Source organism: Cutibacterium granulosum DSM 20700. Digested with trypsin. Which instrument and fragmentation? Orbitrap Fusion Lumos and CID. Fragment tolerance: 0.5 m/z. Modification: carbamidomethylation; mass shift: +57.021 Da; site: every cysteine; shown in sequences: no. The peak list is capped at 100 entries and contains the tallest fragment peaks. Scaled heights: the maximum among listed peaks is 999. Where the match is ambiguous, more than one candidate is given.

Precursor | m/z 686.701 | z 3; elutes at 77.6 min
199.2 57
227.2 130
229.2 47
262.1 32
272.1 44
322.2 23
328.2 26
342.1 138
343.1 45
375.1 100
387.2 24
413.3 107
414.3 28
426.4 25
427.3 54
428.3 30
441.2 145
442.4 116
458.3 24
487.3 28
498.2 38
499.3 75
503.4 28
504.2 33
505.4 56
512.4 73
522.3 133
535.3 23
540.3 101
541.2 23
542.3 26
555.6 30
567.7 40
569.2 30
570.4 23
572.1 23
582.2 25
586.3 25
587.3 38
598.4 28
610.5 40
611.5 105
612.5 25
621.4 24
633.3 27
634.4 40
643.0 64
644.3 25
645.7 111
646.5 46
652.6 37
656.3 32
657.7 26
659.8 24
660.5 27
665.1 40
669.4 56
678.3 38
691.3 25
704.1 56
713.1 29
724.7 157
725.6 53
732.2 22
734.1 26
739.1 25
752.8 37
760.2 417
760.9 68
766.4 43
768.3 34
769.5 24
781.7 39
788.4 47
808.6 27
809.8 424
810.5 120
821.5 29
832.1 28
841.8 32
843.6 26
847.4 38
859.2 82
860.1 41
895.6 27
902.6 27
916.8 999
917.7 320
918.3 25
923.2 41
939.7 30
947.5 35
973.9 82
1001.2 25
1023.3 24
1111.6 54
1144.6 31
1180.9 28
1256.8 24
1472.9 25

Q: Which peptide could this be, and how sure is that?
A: ILDVVASAGVDYILMHWR
Estimated confidence: high

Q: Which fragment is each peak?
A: 199.2 a2; 227.2 b2; 342.1 b3; 413.3 a4; 441.2 b4; 498.2 y3; 522.3 b5-H2O; 540.3 b5; 541.2 b5 iso1; 611.5 b6 or y16(3+); 645.7 y10(2+); 724.7 y12(2+); 760.2 y13(2+); 809.8 y14(2+); 859.2 y15(2+); 916.8 y16(2+)